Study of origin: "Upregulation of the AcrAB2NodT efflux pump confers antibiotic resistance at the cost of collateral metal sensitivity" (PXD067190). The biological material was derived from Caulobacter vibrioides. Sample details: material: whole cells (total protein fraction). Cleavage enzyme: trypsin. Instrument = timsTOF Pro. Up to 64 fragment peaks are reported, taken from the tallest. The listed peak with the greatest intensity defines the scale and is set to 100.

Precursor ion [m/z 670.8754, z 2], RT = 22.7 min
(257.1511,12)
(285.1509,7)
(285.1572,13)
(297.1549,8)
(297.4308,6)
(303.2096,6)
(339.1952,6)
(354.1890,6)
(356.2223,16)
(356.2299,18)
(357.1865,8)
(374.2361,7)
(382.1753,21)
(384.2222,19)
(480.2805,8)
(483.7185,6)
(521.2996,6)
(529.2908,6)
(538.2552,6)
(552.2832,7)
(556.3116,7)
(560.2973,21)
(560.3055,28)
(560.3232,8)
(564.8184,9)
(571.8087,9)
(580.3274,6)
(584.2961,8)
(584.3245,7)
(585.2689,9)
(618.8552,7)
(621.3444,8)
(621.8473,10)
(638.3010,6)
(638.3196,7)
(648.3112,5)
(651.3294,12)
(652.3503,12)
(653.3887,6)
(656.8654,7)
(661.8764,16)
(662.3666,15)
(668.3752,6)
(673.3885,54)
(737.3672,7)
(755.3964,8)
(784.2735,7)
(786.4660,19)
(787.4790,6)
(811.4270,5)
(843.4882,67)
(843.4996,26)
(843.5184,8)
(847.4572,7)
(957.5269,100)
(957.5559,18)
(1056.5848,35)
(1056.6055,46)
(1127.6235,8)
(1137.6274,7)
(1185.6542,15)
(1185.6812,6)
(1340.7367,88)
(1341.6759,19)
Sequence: GVGAVNGLLGEAVGK - very high, 99%
Calculated monoisotopic mass: 1339.7460 Da
Error: -7.2 ppm
Backbone bonds with an ion: 9 of 14
Protein: Peptidase M13 family protein (CC_3504, Q9A2Q2)
Protein positions: 378-392
Measured neutral mass: 1339.736 Da
Residues whose order the peaks leave open: G1-G3, G10-E11, A12-V13, G14-K15
Marked peaks:
(257.1511,12) (n/a)
(285.1509,7) (n/a)
(285.1572,13) (b4+)
(297.1549,8) (n/a)
(297.4308,6) (n/a)
(303.2096,6) (n/a)
(339.1952,6) (n/a)
(354.1890,6) (n/a)
(356.2223,16) (n/a)
(356.2299,18) (y4-H2O+)
(357.1865,8) (n/a)
(374.2361,7) (y4+)
(382.1753,21) (n/a)
(384.2222,19) (b5+)
(480.2805,8) (n/a)
(483.7185,6) (n/a)
(521.2996,6) (n/a)
(529.2908,6) (n/a)
(538.2552,6) (b7-NH3+)
(552.2832,7) (n/a)
(556.3116,7) (n/a)
(560.2973,21) (n/a)
(560.3055,28) (y6+)
(560.3232,8) (n/a)
(564.8184,9) (n/a)
(571.8087,9) (n/a)
(580.3274,6) (n/a)
(584.2961,8) (n/a)
(584.3245,7) (y13-NH3++)
(585.2689,9) (n/a)
(618.8552,7) (n/a)
(621.3444,8) (n/a)
(621.8473,10) (n/a)
(638.3010,6) (n/a)
(638.3196,7) (n/a)
(648.3112,5) (n/a)
(651.3294,12) (n/a)
(652.3503,12) (n/a)
(653.3887,6) (n/a)
(656.8654,7) (n/a)
(661.8764,16) (prec-H2O++)
(662.3666,15) (prec-NH3++)
(668.3752,6) (b8+)
(673.3885,54) (y7+)
(737.3672,7) (n/a)
(755.3964,8) (n/a)
(784.2735,7) (n/a)
(786.4660,19) (y8+)
(787.4790,6) (n/a)
(811.4270,5) (n/a)
(843.4882,67) (y9+)
(843.4996,26) (n/a)
(843.5184,8) (n/a)
(847.4572,7) (n/a)
(957.5269,100) (y10+)
(957.5559,18) (n/a)
(1056.5848,35) (n/a)
(1056.6055,46) (y11+)
(1127.6235,8) (y12+)
(1137.6274,7) (b13+)
(1185.6542,15) (n/a)
(1185.6812,6) (n/a)
(1340.7367,88) (n/a)
(1341.6759,19) (n/a)